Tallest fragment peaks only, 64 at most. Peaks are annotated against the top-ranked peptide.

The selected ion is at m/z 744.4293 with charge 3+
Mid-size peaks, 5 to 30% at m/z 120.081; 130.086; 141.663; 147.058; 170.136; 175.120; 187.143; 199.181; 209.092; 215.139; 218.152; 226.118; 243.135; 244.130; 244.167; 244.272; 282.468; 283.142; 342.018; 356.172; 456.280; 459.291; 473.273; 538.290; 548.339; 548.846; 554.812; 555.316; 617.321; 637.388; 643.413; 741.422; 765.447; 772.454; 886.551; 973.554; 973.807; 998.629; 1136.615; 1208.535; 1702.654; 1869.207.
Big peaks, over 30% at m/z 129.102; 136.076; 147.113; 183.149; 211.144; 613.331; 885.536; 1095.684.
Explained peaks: F immonium 120.081, y1-H2O 129.102, y1-NH3 130.086, Y immonium 136.076, y1 147.113, y2 218.152, b4 456.280, y4 459.291, y10²⁺ 548.339, y10²⁺ M+1 548.846, int(PLIEAI) 637.388, y6 643.413, y7 772.454, y8 885.536, b8 973.554, y9 998.629, y10 1095.684, b9 1136.615
ID: KLVDKNQFYPLIEAIQLAK
Chance of being right: 0.99
Formula: C105H171N25O28
Mass error: -2.9 ppm
Backbone bonds with an ion: 10 of 18
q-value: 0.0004

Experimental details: Digestion: trypsin. Fragmentation was carried out by HCD, with Orbitrap Exploris 480 as the instrument.